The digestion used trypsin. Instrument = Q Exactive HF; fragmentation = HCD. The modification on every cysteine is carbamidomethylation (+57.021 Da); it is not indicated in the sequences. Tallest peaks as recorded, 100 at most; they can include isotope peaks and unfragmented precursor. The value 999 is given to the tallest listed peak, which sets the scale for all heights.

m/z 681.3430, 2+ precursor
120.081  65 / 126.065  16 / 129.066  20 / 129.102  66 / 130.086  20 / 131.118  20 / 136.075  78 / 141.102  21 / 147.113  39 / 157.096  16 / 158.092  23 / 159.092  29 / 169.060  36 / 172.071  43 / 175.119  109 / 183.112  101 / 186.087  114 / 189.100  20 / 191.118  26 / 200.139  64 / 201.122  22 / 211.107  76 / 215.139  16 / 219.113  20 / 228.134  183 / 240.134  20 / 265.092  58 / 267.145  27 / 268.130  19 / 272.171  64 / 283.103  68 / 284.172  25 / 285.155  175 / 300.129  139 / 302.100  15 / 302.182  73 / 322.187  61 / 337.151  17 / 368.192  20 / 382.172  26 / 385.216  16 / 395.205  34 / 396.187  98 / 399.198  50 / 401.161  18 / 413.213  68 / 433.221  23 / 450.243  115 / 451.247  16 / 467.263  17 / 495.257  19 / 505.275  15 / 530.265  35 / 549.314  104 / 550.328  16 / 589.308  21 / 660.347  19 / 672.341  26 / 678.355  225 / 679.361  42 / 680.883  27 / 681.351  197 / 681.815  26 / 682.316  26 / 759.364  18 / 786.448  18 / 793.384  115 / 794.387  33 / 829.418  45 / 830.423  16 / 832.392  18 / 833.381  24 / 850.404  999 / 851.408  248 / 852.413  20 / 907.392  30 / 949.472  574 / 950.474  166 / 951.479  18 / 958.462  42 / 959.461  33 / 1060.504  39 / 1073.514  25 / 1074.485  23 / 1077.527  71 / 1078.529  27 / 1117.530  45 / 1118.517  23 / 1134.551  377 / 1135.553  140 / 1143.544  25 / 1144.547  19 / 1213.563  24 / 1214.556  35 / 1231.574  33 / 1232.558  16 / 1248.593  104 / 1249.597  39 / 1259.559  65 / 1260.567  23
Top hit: INGQVGDEVQFR (99%)
PTMs: none | Formula: C58H92N18O20 | Precursor mass error: -1.5 ppm | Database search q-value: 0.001 | Neutral mass: 1360.671 Da | Order not shown by the fragments: none
Peak annotations:
175.119,y1 +R
322.187,y2 +F
450.243,y3 +Q
549.314,y4 +V
678.355,y5 +E
793.384,y6 +D
850.404,y7 +G
949.472,y8 +V
1077.527,y9 +Q
1134.551,y10 +G
1248.593,y11 +N
228.134,b2 +IN
285.155,b3 +G
413.213,b4 +Q
158.092,y1-NH3
433.221,y3-NH3
660.347,y5-H2O
832.392,y7-H2O
833.381,y7-NH3
1060.504,y9-NH3
530.265,y9-H2O++
1117.530,y10-NH3
1231.574,y11-NH3
211.107,b2-NH3
267.145,b3-H2O
268.130,b3-NH3
395.205,b4-H2O
396.187,b4-NH3
495.257,b5-NH3
200.139,a2
385.216,a4
672.341,parent-H2O++
129.102,int(VG-CO)
157.096,int(VG)
172.071,int(NG)
186.087,int(GQ)
300.129,int(NGQ)
302.100,int(GDE)
399.198,int(NGQV)
120.081,F immonium
451.247,y3 M+1
679.361,y5 M+1
794.387,y6 M+1
851.408,y7 M+1
852.413,y7 M+2
950.474,y8 M+1
951.479,y8 M+2
1078.529,y9 M+1
1135.553,y10 M+1
1249.597,y11 M+1